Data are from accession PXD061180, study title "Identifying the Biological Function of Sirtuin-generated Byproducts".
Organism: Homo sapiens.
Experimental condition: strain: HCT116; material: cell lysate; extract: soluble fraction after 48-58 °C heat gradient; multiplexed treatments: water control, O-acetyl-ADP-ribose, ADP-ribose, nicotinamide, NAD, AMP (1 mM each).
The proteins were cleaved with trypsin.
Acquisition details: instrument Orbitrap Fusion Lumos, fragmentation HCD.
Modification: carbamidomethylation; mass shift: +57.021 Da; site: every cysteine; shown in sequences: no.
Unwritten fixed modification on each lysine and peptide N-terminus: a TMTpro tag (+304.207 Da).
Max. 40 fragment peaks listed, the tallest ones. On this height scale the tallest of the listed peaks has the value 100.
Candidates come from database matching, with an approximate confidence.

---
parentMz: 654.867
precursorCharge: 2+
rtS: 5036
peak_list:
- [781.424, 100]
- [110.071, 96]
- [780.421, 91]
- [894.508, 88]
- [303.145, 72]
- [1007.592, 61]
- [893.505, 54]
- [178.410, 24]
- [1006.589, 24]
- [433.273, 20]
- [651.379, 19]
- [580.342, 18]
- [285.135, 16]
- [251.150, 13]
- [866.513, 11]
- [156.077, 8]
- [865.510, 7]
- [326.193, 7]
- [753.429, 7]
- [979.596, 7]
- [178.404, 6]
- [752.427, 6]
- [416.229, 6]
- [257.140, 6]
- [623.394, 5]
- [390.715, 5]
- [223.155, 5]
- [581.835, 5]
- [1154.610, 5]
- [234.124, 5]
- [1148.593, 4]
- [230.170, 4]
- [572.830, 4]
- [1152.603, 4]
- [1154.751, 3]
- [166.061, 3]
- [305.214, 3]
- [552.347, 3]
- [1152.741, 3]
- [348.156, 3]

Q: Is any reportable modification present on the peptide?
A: No reportable modification.

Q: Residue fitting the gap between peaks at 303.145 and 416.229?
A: The gap equals 113.084 and corresponds to leucine or isoleucine (L/I), which has a residue mass of 113.084.

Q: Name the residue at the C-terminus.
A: F (phenylalanine).

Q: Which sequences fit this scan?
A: QFAEILHF (prob. 0.99)

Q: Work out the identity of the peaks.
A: 110.071 is immonium H; 223.155 is internal LH-CO; 251.150 is internal LH; 285.135 is y2-H2O; 303.145 is y2; 305.214 is cleaved tag; 348.156 is internal FAE; 416.229 is y3; 433.273 is b1; 552.347 is a2; 580.342 is b2; 651.379 is b3; 752.427 is a4; 780.421 is b4; 865.510 is a5; 893.505 is b5; 1006.589 is b6

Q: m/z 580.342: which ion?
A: The peak at m/z 580.342 comes from b2, that is, the first 2 residues (QF), charge 1+.

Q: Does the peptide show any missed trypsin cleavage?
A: No missed sites.